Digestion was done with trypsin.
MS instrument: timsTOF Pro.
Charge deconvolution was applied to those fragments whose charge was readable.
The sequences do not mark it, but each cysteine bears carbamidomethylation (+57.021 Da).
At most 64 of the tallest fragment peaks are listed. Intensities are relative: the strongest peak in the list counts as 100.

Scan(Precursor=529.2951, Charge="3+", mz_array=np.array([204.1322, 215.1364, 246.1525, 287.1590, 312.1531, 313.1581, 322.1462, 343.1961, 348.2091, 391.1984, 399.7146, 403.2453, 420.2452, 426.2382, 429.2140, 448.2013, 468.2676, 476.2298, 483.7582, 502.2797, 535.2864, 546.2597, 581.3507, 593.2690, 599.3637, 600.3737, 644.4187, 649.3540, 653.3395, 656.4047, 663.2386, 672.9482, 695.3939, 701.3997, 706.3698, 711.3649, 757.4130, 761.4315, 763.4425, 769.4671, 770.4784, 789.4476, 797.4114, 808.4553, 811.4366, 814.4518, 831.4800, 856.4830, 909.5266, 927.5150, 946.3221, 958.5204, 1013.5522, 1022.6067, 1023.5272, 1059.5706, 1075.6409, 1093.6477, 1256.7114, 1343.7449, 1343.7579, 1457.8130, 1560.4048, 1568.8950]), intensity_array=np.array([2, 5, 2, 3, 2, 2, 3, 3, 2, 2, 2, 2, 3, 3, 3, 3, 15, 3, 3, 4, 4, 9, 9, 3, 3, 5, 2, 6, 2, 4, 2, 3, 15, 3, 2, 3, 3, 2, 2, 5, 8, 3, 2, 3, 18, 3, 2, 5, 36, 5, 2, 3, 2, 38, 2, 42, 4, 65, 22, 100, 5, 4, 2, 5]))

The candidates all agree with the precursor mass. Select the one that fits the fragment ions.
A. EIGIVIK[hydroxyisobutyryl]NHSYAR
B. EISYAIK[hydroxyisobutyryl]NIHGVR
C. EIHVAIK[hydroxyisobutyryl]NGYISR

Answer: B

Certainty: 90%
Peak assignments: 468.2676 is y4 | 581.3507 is y5 +I | 695.3939 is y6 +N | 909.5266 is y7 +K[hydroxyisobutyryl] | 1022.6067 is y8 +I | 1093.6477 is y9 +A | 1256.7114 is y10 +Y | 1343.7449 is y11 +S | 312.1531 is b3-18 | 546.2597 is b5-18 | 215.1364 is a2